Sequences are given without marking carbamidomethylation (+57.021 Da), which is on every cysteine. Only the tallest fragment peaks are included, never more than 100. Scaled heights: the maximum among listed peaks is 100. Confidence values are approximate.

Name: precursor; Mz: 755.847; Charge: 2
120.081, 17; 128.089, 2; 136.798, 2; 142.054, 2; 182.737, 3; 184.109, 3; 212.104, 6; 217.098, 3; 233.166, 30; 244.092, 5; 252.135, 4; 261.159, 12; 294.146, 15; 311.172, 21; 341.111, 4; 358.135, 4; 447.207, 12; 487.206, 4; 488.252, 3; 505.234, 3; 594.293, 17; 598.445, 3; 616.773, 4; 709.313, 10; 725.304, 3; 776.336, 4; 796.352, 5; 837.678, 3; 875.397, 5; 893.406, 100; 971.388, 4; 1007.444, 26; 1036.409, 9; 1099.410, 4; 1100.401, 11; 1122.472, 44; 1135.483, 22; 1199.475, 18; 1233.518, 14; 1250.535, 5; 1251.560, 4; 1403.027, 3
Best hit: FLQDNPSDTSCVK [firm]
Modifications: only the fixed ones; Intensity explained: 67%; Protein match: NPC intracellular cholesterol transporter 1 isoform X1 (LOC113497190, A0A7E5VWB4); Protein positions: 1033-1045; Organism: Trichoplusia ni; Termini: one end was not made by the enzyme
Assigned peaks:
m/z 120.081: imm F
m/z 184.109: internal NP-CO
m/z 212.104: internal NP
m/z 233.166: a2
m/z 244.092: internal QD
m/z 261.159: b2
m/z 358.135: internal QDN
m/z 447.207: y8++
m/z 594.293: y5
m/z 616.773: y11-H2O++
m/z 709.313: y6
m/z 796.352: y7
m/z 875.397: y8-H2O
m/z 893.406: y8
m/z 1007.444: y9
m/z 1122.472: y10
m/z 1233.518: y11-NH3
m/z 1250.535: y11

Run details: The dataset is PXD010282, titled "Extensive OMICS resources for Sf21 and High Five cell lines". Species listed for the study: Spodoptera frugiperda and Trichoplusia ni. Recorded for this sample: strain: High Five; material: cells; extract: tryptic peptides, high pH reversed-phase prefractionated; method: MaxQuant Andromeda peak list, HCD FTMS. Proteins were digested with trypsin. Fragment m/z values are singly charged equivalents where a charge could be assigned, and as recorded otherwise.